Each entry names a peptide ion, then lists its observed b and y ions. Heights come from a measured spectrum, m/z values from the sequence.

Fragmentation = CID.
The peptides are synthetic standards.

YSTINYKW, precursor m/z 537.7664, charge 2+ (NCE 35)
205.097; 44 <y1> / 251.103; 35 <b2> /
333.192; 26 <y2> / 352.150; 5 <b3> /
362.195; 7 <y5 2+> / 412.719; 9 <y6 2+> /
435.721; 12 <b7 2+> / 456.235; 5 <y7 2+> /
465.234; 14 <b4> / 496.255; 28 <y3> /
579.277; 9 <b5> / 610.298; 91 <y4> /
723.382; 40 <y5> / 742.341; 19 <b6> /
824.430; 100 <y6> / 870.436; 53 <b7> /
911.462; 21 <y7>

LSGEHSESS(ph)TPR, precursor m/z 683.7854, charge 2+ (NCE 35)
201.123; 4 <b2> / 258.145; 4 <b3> /
272.172; 32 <y2> / 306.143; 3 <b6 2+> /
370.664; 1 <b7 2+> / 373.219; 56 <y3> /
387.187; 8 <b4> / 422.166; 2 <y7 2+> /
490.695; 22 <y8 2+> / 497.679; 4 <b9 2+> /
524.246; 53 <b5> / 540.218; 5 <y4> /
548.203; 13 <b10 2+> / 555.217; 9 <y9 2+> /
583.727; 50 <y10 2+> / 596.730; 12 <b11 2+> /
611.278; 100 <b6> / 627.250; 47 <y5> /
740.321; 57 <b7> / 756.292; 16 <y6> /
827.353; 17 <b8> / 843.324; 29 <y7> /
980.383; 27 <y8> / 994.351; 5 <b9> /
1095.399; 9 <b10> / 1166.447; 1 <y10> /
1192.452; 6 <b11> / 1253.479; 2 <y11>

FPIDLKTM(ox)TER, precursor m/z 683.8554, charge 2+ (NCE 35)
245.128; 13 <b2> / 304.162; 4 <y2> /
327.150; 3 <y5 2+> / 358.213; 9 <b3> /
391.197; 3 <y6 2+> / 405.209; 7 <y3> /
408.237; 3 <b7 2+> / 447.739; 10 <y7 2+> /
473.239; 41 <b4> / 481.754; 3 <b8 2+> /
505.253; 13 <y8 2+> / 532.278; 3 <b9 2+> /
552.245; 14 <y4> / 561.795; 23 <y9 2+> /
586.324; 17 <b5> / 596.800; 3 <b10 2+> /
610.321; 100 <y10 2+> / 653.292; 81 <y5> /
714.419; 25 <b6> / 781.387; 45 <y6> /
815.466; 9 <b7> / 894.471; 55 <y7> /
962.502; 3 <b8> / 1009.498; 48 <y8> /
1063.549; 3 <b9> / 1122.582; 22 <y9> /
1192.592; 13 <b10> / 1219.635; 3 <y10>

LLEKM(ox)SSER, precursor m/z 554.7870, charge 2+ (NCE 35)
175.119; 43 <y1> / 227.175; 43 <b2> /
304.162; 20 <y2> / 356.218; 24 <b3> /
377.182; 11 <y6 2+> / 391.194; 4 <y3> /
441.703; 72 <y7 2+> / 467.731; 2 <b8 2+> /
478.226; 13 <y4> / 484.313; 7 <b4> /
498.245; 26 <y8 2+> / 625.261; 24 <y5> /
631.348; 4 <b5> / 753.356; 15 <y6> /
805.412; 100 <b7> / 882.399; 33 <y7> /
934.455; 43 <b8>

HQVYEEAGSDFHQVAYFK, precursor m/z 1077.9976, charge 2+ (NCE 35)
365.193; 8 <b3> / 457.245; 18 <y3> /
528.257; 43 <b4> / 621.301; 1 <y10 2+> /
627.350; 24 <y5> / 649.812; 1 <y11 2+> /
657.299; 22 <b5> / 685.330; 1 <y12 2+> /
700.797; 4 <b12 2+> / 749.852; 1 <y13 2+> /
755.409; 26 <y6> / 764.826; 19 <b13 2+> /
786.342; 37 <b6> / 814.360; 30 <b14 2+> /
849.879; 58 <b15 2+> / 857.379; 49 <b7> /
892.468; 24 <y7> / 895.905; 7 <y15 2+> /
914.400; 18 <b8> / 931.411; 94 <b16 2+> /
945.439; 16 <y16 2+> / 1001.432; 20 <b9> /
1004.945; 91 <b17 2+> / 1009.468; 43 <y17 2+> /
1039.536; 88 <y8> / 1116.459; 61 <b10> /
1154.563; 25 <y9> / 1241.595; 35 <y10> /
1263.528; 32 <b11> / 1298.616; 98 <y11> /
1369.654; 80 <y12> / 1400.587; 37 <b12> /
1498.696; 46 <y13> / 1528.645; 33 <b13> /
1627.714; 100 <b14> / 1698.751; 49 <b15> /
1790.802; 80 <y15> / 1861.814; 18 <b16> /
1889.870; 85 <y16>

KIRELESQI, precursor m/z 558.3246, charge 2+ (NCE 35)
242.186; 10 <b2> / 260.160; 4 <y2> /
347.193; 7 <y3> / 385.232; 5 <b6 2+> /
398.287; 8 <b3> / 428.748; 12 <b7 2+> /
437.735; 24 <y7 2+> / 476.235; 11 <y4> /
492.777; 100 <b8 2+> / 527.330; 9 <b4> /
589.319; 1 <y5> / 640.414; 17 <b5> /
718.362; 2 <y6> / 769.457; 50 <b6> /
856.489; 14 <b7> / 874.463; 11 <y7> /
984.547; 6 <b8> / 987.547; 12 <y8>

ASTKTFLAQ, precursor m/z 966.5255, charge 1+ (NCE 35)
388.219; 1 <b4> / 478.266; 1 <y4> /
489.267; 4 <b5> / 579.314; 2 <y5> /
636.335; 10 <b6> / 707.409; 4 <y6> /
749.419; 43 <b7> / 808.456; 4 <y7> /
820.456; 100 <b8> / 895.488; 1 <y8>

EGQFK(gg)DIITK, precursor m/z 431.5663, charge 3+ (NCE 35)
147.113; 6 <y1> / 181.126; 2 <y3 2+> /
237.668; 5 <y4 2+> / 248.160; 16 <y2> /
295.181; 4 <y5 2+> / 315.130; 2 <b3> /
352.672; 2 <b5 2+> / 361.245; 100 <y3> /
410.185; 3 <b6 2+> / 416.250; 87 <y6 2+> /
462.198; 3 <b4> / 466.727; 4 <b7 2+> /
474.329; 16 <y4> / 489.785; 18 <y7 2+> /
523.269; 2 <b8 2+> / 573.793; 2 <b9 2+> /
582.325; 2 <y9 2+> / 589.356; 51 <y5>

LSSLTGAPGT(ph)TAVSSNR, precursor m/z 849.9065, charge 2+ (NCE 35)
376.194; 6 <y3> / 401.239; 2 <b4> /
463.226; 25 <y4> / 486.711; 3 <y9 2+> /
502.287; 3 <b5> / 535.237; 6 <y10 2+> /
559.309; 3 <b6> / 562.294; 9 <y5> /
570.756; 2 <y11 2+> / 599.267; 3 <y12 2+> /
630.346; 18 <b7> / 633.331; 9 <y6> /
649.790; 4 <y13 2+> / 706.332; 6 <y14 2+> /
727.398; 2 <b8> / 734.379; 9 <y7> /
749.849; 5 <y15 2+> / 784.420; 3 <b9> /
793.365; 5 <y16 2+> / 915.393; 3 <y8> /
972.415; 9 <y9> / 1066.482; 1 <b11> /
1069.467; 100 <y10> / 1137.519; 2 <b12> /
1140.505; 10 <y11> / 1197.526; 17 <y12> /
1236.587; 10 <b13> / 1298.574; 8 <y13> /
1323.619; 2 <b14>

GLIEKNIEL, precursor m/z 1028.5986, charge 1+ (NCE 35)
413.239; 11 <b4> / 541.334; 13 <b5> /
616.366; 16 <y5> / 655.377; 32 <b6> /
745.409; 15 <y6> / 768.461; 100 <b7> /
858.493; 7 <y7> / 897.504; 72 <b8>

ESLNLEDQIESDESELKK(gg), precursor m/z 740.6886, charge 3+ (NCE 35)
261.156; 2 <y1> / 389.251; 3 <y2> /
502.335; 4 <y3> / 525.259; 5 <y8 2+> /
557.293; 1 <b5> / 589.780; 4 <y9 2+> /
631.377; 6 <y4> / 646.322; 5 <y10 2+> /
710.352; 5 <y11 2+> / 718.409; 4 <y5> /
767.865; 19 <y12 2+> / 832.386; 100 <y13 2+> /
847.452; 2 <y6> / 888.929; 15 <y14 2+> /
929.421; 1 <b8> / 945.950; 10 <y15 2+> /
962.479; 1 <y7> / 1002.492; 5 <y16 2+> /
1049.511; 2 <y8> / 1178.554; 1 <y9>

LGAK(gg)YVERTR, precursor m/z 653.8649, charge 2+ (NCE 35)
242.150; 6 <b3> / 276.167; 60 <y2> /
324.179; 3 <b5 2+> / 330.693; 2 <y5 2+> /
412.225; 7 <y6 2+> / 432.268; 100 <y3> /
438.235; 2 <b7 2+> / 484.288; 63 <b4> /
516.285; 31 <b8 2+> / 533.294; 52 <y7 2+> /
561.310; 34 <y4> / 566.809; 47 <b9 2+> /
568.812; 52 <y8 2+> / 597.323; 77 <y9 2+> /
647.351; 28 <b5> / 660.379; 18 <y5> /
746.420; 39 <b6> / 823.442; 29 <y6> /
875.462; 85 <b7> / 1031.563; 38 <b8> /
1065.580; 3 <y7> / 1132.611; 46 <b9>

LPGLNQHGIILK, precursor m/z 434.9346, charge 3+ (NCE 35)
211.144; 3 <b2> / 381.250; 3 <b4> /
461.777; 3 <y8 2+> / 465.761; 4 <b9 2+> /
518.319; 3 <y9 2+> / 522.303; 6 <b10 2+> /
543.386; 4 <y5> / 546.830; 35 <y10 2+> /
578.846; 3 <b11 2+> / 595.356; 100 <y11 2+>

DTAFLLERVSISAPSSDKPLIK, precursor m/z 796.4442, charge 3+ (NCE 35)
288.119; 2 <b3> / 400.747; 1 <y7 2+> /
435.187; 4 <b4> / 444.263; 1 <y8 2+> /
470.334; 9 <y4> / 473.753; 7 <b8 2+> /
492.790; 39 <y9 2+> / 523.287; 2 <b9 2+> /
528.308; 7 <y10 2+> / 548.271; 6 <b5> /
566.803; 10 <b10 2+> / 571.824; 8 <y11 2+> /
598.429; 13 <y5> / 623.346; 1 <b11 2+> /
628.366; 6 <y12 2+> / 661.356; 4 <b6> /
666.862; 5 <b12 2+> / 671.882; 3 <y13 2+> /
702.380; 3 <b13 2+> / 713.456; 4 <y6> /
721.417; 3 <y14 2+> / 750.906; 2 <b14 2+> /
800.488; 3 <y7> / 863.989; 8 <y16 2+> /
887.520; 10 <y8> / 920.531; 22 <y17 2+> /
946.499; 7 <b8> / 959.499; 1 <b18 2+> /
977.073; 25 <y18 2+> / 984.572; 100 <y9> /
1045.568; 13 <b9> / 1050.607; 15 <y19 2+> /
1055.609; 9 <y10> / 1064.568; 2 <b20 2+> /
1086.125; 8 <y20 2+> / 1121.110; 2 <b21 2+> /
1132.600; 11 <b10> / 1142.642; 15 <y11> /
1245.684; 13 <b11> / 1255.726; 4 <y12> /
1332.716; 6 <b12> / 1342.758; 2 <y13> /
1403.753; 21 <b13>